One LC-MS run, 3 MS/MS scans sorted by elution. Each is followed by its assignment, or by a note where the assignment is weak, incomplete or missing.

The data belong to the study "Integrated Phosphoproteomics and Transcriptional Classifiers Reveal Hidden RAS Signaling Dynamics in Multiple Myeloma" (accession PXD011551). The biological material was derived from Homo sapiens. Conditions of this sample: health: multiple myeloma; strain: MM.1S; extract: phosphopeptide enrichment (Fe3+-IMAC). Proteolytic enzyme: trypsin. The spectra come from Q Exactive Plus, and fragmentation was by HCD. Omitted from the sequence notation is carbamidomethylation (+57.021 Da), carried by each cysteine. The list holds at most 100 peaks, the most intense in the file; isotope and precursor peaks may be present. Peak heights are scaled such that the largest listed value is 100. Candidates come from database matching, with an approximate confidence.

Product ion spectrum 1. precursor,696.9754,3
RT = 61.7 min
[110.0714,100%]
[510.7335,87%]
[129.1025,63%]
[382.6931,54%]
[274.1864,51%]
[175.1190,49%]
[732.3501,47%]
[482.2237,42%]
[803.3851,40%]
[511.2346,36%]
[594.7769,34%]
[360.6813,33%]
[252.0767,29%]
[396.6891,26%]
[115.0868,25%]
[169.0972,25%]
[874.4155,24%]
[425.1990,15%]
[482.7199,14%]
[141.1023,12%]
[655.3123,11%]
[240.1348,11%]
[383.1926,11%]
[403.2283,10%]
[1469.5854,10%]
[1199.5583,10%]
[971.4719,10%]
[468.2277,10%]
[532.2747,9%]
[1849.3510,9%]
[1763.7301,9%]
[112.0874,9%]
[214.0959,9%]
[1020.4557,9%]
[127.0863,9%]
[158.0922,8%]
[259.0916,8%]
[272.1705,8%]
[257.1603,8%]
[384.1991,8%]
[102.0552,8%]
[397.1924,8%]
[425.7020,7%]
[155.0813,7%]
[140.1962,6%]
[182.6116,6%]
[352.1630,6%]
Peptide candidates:
1) TGSRPS[+79.9663]SHGGGGPAAAEEEVR, 30%
2) TGS[+79.9663]RPSSHGGGGPAAAEEEVR, 30%
3) TGSRPSS[+79.9663]HGGGGPAAAEEEVR, 25%
4) T[+79.9663]GSRPSSHGGGGPAAAEEEVR, 10%
Too few site-determining ions to place the modification firmly.
Source protein: Diacylglycerol O-acyltransferase 1 (DGAT1, O75907)
Ion assignments (best match): 175.1190 (y1), 274.1864 (y2), 403.2283 (y3), 532.2747 (y4), 732.3501 (y6), 803.3851 (y7), 874.4155 (y8), 971.4719 (y9), 1199.5583 (y13), 158.0922 (y1-NH3), 257.1603 (y2-NH3), 655.3123 (b7-H3PO4), 396.6891 (b8-H3PO4²⁺), 425.1990 (b9-H3PO4²⁺), 482.2237 (b11-H3PO4²⁺), 1020.4557 (b12-H3PO4), 510.7335 (b12-H3PO4²⁺), 594.7769 (b14-H3PO4²⁺), 127.0863 (int. GP-CO), 141.1023 (int. PA-CO), 155.0813 (int. GP), 169.0972 (int. PA), 240.1348 (int. PAA), 259.0916 (int. EE), 102.0552 (imm(E)), 110.0714 (imm(H)), 112.0874 (imm(R-NH3)), 397.1924 (b8-H3PO4²⁺ M+1), 425.7020 (b9-H3PO4²⁺ M+1), 511.2346 (b12-H3PO4²⁺ M+1)

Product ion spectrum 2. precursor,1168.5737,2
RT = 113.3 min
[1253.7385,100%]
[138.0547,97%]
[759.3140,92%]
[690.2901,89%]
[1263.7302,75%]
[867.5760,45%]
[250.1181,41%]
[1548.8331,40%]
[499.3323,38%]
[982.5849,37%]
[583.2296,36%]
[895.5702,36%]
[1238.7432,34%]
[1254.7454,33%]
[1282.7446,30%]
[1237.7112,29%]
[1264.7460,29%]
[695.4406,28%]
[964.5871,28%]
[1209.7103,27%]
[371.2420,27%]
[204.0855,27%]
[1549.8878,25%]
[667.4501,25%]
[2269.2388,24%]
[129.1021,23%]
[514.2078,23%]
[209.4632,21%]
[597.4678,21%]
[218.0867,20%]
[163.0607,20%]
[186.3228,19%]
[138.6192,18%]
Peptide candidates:
1) ITRKPVTVSPTT[+79.9663]PTSPTEGEAS, 55%
2) ITRKPVTVSPTTPTS[+79.9663]PTEGEAS, 20%
3) ITRKPVTVSPT[+79.9663]TPTSPTEGEAS, 10%
Too few site-determining ions to place the modification firmly.
Source protein: Cytoplasmic dynein 1 light intermediate chain 1 (DYNC1LI1, Q9Y6G9)
Ion assignments (best match): 690.2901 (y7), 371.2420 (b3), 499.3323 (b4), 695.4406 (b6), 895.5702 (b8), 982.5849 (b9), 759.3140 (y8-H2O), 964.5871 (b9-H2O), 1263.7302 (b12-H3PO4), 867.5760 (a8), 514.2078 (int. PTEGE)

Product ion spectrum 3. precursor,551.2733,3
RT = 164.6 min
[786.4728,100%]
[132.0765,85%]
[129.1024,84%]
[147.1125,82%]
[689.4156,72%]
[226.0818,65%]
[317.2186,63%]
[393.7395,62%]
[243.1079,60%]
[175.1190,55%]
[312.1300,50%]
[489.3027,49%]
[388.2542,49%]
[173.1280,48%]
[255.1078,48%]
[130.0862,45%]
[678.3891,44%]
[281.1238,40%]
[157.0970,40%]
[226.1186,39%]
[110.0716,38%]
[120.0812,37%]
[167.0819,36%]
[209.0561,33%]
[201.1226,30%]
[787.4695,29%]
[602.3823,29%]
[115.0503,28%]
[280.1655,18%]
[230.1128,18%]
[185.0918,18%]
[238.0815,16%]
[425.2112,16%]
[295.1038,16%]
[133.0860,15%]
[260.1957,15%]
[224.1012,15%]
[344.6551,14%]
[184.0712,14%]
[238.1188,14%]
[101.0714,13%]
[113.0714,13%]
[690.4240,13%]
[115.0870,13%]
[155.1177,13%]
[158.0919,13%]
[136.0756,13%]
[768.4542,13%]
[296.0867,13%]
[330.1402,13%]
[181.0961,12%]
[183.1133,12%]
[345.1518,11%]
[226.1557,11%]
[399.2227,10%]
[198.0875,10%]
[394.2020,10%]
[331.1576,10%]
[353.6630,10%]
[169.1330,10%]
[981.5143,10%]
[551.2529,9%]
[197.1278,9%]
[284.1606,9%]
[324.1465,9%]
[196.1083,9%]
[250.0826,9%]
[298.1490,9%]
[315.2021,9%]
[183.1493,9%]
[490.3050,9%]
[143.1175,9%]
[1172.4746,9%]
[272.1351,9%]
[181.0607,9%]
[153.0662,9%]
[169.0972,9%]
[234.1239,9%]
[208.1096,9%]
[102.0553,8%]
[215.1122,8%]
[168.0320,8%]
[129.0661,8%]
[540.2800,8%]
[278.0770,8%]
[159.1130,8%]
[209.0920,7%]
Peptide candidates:
1) NQSLGQS[+79.9663]APSLTAGLK, 90%
2) NQS[+79.9663]LGQSAPSLTAGLK, 10%
Too few site-determining ions to place the modification firmly.
Chemical formula: C66H115N20O27P | Precursor mass error: +0.2 ppm | Matched intensity: 46% | Bond coverage: 10 of 15 | Source protein: Microtubule-associated serine/threonine-protein kinase 2 (MAST2, Q6P0Q8) | Order not fixed by the main ion series: N1-Q2, L4-A8
Ion assignments (best match): 147.1125 (y1), 260.1957 (y2), 317.2186 (y3), 159.1130 (y3²⁺), 388.2542 (y4), 489.3027 (y5), 602.3823 (y6), 689.4156 (y7), 786.4728 (y8), 393.7395 (y8²⁺), 243.1079 (b2), 330.1402 (b3), 129.1024 (y1-H2O), 130.0862 (y1-NH3), 768.4542 (y8-H2O), 226.0818 (b2-NH3), 312.1300 (b3-H2O), 425.2112 (b4-H2O), 215.1122 (a2), 230.1128 (int. TAG), 399.2227 (int. PSLT), 101.0714 (imm(Q)), 490.3050 (y5 M+1), 690.4240 (y7 M+1), 787.4695 (y8 M+1)